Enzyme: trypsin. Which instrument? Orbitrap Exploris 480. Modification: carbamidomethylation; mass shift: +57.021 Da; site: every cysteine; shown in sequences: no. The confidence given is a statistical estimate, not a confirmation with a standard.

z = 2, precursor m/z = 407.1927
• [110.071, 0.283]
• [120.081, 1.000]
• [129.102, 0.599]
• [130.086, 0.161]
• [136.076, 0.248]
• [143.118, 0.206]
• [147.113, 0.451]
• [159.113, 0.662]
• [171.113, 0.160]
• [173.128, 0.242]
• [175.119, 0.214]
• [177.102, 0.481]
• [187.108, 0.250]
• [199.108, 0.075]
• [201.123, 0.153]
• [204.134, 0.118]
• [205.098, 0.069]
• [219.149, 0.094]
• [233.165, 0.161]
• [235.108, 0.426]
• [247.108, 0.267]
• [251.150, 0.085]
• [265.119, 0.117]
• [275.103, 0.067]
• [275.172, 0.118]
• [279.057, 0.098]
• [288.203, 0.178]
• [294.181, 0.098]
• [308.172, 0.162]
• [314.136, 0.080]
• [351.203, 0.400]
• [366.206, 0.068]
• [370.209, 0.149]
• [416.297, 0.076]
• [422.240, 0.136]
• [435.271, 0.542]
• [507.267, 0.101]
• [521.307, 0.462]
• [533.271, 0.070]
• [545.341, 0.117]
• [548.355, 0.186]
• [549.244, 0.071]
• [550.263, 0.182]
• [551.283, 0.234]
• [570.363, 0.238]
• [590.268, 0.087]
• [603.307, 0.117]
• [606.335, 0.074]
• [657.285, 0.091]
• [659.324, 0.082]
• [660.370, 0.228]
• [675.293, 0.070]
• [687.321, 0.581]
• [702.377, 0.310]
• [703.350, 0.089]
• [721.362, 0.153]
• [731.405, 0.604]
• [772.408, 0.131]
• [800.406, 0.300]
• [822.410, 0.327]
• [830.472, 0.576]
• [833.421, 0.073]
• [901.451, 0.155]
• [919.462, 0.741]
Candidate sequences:
* DFEFAGK (98%)
Theoretical neutral mass: 812.3705 Da
Matched intensity: 24%
Backbone bonds with an ion: 5 of 6
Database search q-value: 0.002
Measured neutral mass: 812.371 Da
Order taken from the database: D1-F2
Fragment matches: immonium F 120.081, y1-H2O 129.102, y1 147.113, a2 235.108, y2-NH3 187.108, y5 551.283, y1-NH3 130.086, y4 422.240, y2 204.134, y3 275.172, y5-H2O 533.271